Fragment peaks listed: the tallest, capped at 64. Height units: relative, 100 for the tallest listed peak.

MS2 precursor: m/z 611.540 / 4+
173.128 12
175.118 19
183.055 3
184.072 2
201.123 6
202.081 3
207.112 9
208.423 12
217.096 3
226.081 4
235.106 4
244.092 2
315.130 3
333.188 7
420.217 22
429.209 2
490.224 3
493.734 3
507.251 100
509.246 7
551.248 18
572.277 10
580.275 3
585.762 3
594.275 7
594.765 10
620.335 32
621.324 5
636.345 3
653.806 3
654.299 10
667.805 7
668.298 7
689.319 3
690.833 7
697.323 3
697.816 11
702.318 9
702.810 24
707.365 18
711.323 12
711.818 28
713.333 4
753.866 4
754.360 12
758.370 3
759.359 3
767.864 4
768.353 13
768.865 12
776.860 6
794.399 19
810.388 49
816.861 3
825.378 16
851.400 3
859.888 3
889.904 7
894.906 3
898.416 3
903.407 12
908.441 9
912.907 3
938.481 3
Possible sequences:
1. RGVSGDREEN[Deamidated]SFSLNSSISSSAR | confident
Intensity explained: 64%
Bonds covered: 15 of 22
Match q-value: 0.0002
Protein: Microtubule-associated protein (MAP2, A0ABI7YUH5)
Position in protein: 1726-1748
Organism: Felis catus
Precursor neutral mass: 2442.131 Da
Order taken from the database: R1-D6, R7-E8, S21-A22
Fragment ions: 173.128 is int SL-CO; 175.118 is y1; 184.072 is int NS-H2O; 201.123 is int SL; 202.081 is int NS; 207.112 is int SF-CO; 217.096 is int SF-H2O; 235.106 is int SF; 333.188 is y3; 420.217 is y4; 429.209 is b8++; 490.224 is y5-NH3; 493.734 is b9++; 507.251 is y5; 551.248 is b10++; 572.277 is b6; 585.762 is b11-H2O++; 594.765 is b11++; 620.335 is y6; 668.298 is b12++; 702.810 is b13-H2O++; 707.365 is y7; 711.818 is b13++; 768.353 is b14++; 794.399 is y8; 816.861 is b15-NH3++; 825.378 is b15++; 859.888 is b16-H2O++; 903.407 is b17-H2O++; 908.441 is y9

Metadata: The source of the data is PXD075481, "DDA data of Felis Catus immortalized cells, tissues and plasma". The biological source of the sample is Felis catus. The sample: material: brain tissue; health: healthy. Proteins were cut into peptides with trypsin. Spectra from Q Exactive HF, fragmentation method HCD.